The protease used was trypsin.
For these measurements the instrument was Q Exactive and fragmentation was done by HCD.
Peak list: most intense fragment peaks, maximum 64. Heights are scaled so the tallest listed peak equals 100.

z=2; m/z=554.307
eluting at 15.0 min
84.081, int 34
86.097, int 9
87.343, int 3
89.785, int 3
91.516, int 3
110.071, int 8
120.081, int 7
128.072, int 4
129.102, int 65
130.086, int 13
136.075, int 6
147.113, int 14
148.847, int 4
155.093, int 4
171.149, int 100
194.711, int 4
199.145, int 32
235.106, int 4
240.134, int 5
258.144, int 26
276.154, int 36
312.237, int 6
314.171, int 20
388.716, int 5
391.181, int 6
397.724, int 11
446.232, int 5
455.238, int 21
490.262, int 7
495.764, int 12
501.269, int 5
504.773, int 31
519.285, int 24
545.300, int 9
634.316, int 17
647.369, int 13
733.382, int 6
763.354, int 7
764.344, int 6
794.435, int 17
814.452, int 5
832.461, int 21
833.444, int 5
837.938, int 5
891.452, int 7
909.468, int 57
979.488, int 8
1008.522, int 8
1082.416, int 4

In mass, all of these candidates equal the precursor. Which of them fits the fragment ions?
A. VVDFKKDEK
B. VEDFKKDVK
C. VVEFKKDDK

A - VVDFKKDEK. Ion matches (b and y): 14 for A, 3 for B and 6 for C.

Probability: 0.99
Fragment assignments:
147.113 y(1)
276.154 y(2)
391.181 y(3)
519.285 y(4)
647.369 y(5)
794.435 y(6)
397.724 y(6)++
909.468 y(7)
455.238 y(7)++
1008.522 y(8)
504.773 y(8)++
199.145 b(2)
314.171 b(3)
832.461 b(7)
129.102 y(1)-H2O
130.086 y(1)-NH3
258.144 y(2)-H2O
501.269 y(4)-H2O
388.716 y(6)-H2O++
891.452 y(7)-H2O
446.232 y(7)-H2O++
495.764 y(8)-H2O++
814.452 b(7)-H2O
171.149 a(2)
545.300 precursor-H2O++
84.081 immonium K-NH3
120.081 immonium F